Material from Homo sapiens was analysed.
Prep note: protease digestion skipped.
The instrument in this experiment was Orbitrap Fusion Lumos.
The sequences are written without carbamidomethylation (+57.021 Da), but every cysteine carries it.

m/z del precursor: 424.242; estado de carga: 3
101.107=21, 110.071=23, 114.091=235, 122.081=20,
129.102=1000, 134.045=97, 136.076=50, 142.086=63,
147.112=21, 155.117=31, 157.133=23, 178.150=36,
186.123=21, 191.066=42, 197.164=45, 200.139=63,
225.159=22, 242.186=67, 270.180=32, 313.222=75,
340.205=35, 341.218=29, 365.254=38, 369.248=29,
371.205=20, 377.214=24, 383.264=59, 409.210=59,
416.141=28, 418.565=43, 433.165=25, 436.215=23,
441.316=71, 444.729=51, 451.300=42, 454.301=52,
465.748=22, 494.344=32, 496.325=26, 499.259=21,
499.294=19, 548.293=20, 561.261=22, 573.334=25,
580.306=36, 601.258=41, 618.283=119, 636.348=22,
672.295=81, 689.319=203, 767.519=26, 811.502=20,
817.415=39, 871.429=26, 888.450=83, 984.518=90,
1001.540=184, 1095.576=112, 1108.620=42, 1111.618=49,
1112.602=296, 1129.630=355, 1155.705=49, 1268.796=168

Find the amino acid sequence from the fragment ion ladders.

Neutral precursor mass: 1269.704 Da, from m/z 424.242 at charge 3+.

y fragments, read from the C-terminus, starting with one water and one proton (19.018):
y1 134.045: +115.027 = D
y2 191.066: +57.021 = G
y4 433.165: +242.099 = possibly N + Q
y5 561.261: +128.096 = K
y6 618.283: +57.022 = G
y7 689.319: +71.036 = A
y8 817.415: +128.096 = K
y9 888.450: +71.035 = A
y10 1001.540: +113.090 = L/I
y11 1129.630: +128.090 = K
Remainder from the last y ion to MH+: 141.08 = V with the terminal +42.01

From the N-terminus, the b series, with one proton (1.007) as its origin:
b1 142.086: +141.079 = V with the terminal +42.01
b2 270.180: +128.094 = K
b3 383.264: +113.084 = L/I
b4 454.301: +71.037 = A

Partial sequence: (+42.01)-VKLAKAGK[242.099 Da]GD. I and L are not distinguished.

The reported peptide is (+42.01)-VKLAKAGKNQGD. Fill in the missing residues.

242.099 Da is NQ, whose residues add up to 242.102.
Total: 1269.704 Da calculated, 1269.704 Da from the precursor.

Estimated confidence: 99%
Annotated peaks:
m/z 134.045: y1
m/z 191.066: y2
m/z 433.165: y4
m/z 561.261: y5
m/z 618.283: y6
m/z 689.319: y7
m/z 817.415: y8
m/z 409.210: y8(2+)
m/z 888.450: y9
m/z 444.729: y9(2+)
m/z 1001.540: y10
m/z 1129.630: y11
m/z 377.214: y11(3+)
m/z 142.086: b1
m/z 270.180: b2
m/z 383.264: b3
m/z 454.301: b4
m/z 416.141: y4-17
m/z 601.258: y6-17
m/z 672.295: y7-17
m/z 871.429: y9-17
m/z 436.215: y9-17(2+)
m/z 984.518: y10-17
m/z 1111.618: y11-18
m/z 1112.602: y11-17
m/z 365.254: b3-18
m/z 114.091: a1
m/z 242.186: a2
m/z 418.565: precursor-17(3+)
m/z 186.123: GK internal
m/z 200.139: AK internal
m/z 313.222: KLA internal
m/z 371.205: KNQ internal
m/z 441.316: KLAK internal
m/z 101.107: immonium K